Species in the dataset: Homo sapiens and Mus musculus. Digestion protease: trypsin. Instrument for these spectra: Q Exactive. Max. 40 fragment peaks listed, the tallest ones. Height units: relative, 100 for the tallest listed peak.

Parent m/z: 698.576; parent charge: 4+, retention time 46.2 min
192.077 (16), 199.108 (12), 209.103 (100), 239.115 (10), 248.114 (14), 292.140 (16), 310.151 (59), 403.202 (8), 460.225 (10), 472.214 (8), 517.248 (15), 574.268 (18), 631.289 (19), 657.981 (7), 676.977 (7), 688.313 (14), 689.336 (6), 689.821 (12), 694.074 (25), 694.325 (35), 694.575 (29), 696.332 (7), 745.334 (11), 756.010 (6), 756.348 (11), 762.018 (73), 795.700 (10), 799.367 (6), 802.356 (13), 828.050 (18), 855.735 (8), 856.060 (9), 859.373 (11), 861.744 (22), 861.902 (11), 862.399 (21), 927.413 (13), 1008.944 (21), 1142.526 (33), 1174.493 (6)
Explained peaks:
- int(TP), 199.108
- b2, 209.103
- int(HT), 239.115
- b3-H2O, 292.140
- b3, 310.151
- y5, 403.202
- y6, 460.225
- y7, 517.248
- y8, 574.268
- y9, 631.289
- y10, 688.313
- precursor-H2O(4+), 694.074
- precursor-NH3(4+), 694.325
- precursor-NH3(4+) 13C, 694.575
- y11, 745.334
- y28(3+), 762.018
- y29(3+), 795.700
- y12, 802.356
- y30(3+), 828.050
- y13, 859.373
- y24(2+), 927.413
- y25(2+), 1008.944
- y28(2+), 1142.526
- y18, 1174.493
Proposed peptide: AHTPTPGIYMGRPTHSGGGGGGGGGGGGGGGGR
Match probability: 0.99
PTMs: none; Monoisotopic mass: 2790.2753 Da; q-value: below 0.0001; From protein: Transformer-2 protein homolog alpha (TRA2A, Q13595); Location: 200-232; Precursor neutral mass: 2790.275 Da; Order not fixed by the main ion series: A1-H2, P6-I8, M10-H15, S16-G20, G29-R33